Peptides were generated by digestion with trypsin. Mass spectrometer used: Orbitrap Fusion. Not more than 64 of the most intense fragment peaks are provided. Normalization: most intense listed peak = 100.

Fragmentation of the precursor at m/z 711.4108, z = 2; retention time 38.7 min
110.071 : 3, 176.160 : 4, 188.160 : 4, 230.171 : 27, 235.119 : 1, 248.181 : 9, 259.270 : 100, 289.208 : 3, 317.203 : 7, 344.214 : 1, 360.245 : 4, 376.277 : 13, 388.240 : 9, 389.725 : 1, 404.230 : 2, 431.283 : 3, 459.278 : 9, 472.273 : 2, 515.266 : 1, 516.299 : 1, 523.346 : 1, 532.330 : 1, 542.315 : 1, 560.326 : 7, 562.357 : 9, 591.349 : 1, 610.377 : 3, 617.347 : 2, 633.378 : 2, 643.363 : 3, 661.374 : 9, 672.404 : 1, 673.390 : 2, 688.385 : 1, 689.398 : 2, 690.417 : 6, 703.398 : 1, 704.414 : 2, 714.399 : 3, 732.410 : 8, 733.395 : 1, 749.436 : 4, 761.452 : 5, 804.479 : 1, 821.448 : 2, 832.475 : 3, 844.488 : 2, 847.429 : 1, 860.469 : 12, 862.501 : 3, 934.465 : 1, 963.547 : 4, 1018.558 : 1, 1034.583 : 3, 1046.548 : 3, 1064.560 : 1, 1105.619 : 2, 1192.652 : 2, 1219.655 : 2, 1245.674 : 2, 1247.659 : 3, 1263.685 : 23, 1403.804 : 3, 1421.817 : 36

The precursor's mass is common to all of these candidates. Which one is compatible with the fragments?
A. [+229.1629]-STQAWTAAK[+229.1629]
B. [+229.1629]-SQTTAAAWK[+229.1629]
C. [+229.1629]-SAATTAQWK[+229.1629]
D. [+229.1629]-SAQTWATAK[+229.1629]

C fits best. Ion matches (b and y): 5 for A, 7 for B, 16 for C and 8 for D.

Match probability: 99%
Assignments: 376.277 -> y1, 562.357 -> y2, 690.417 -> y3, 761.452 -> y4, 862.501 -> y5, 963.547 -> y6, 1034.583 -> y7, 1105.619 -> y8, 317.203 -> b1, 388.240 -> b2, 459.278 -> b3, 560.326 -> b4, 661.374 -> b5, 732.410 -> b6, 860.469 -> b7, 1046.548 -> b8, 672.404 -> y3-18, 673.390 -> y3-17, 844.488 -> y5-18, 542.315 -> b4-18, 643.363 -> b5-18, 714.399 -> b6-18, 289.208 -> a1, 360.245 -> a2, 431.283 -> a3, 532.330 -> a4, 633.378 -> a5, 704.414 -> a6, 832.475 -> a7, 1018.558 -> a8, 1421.817 -> parent, 230.171 -> whole tag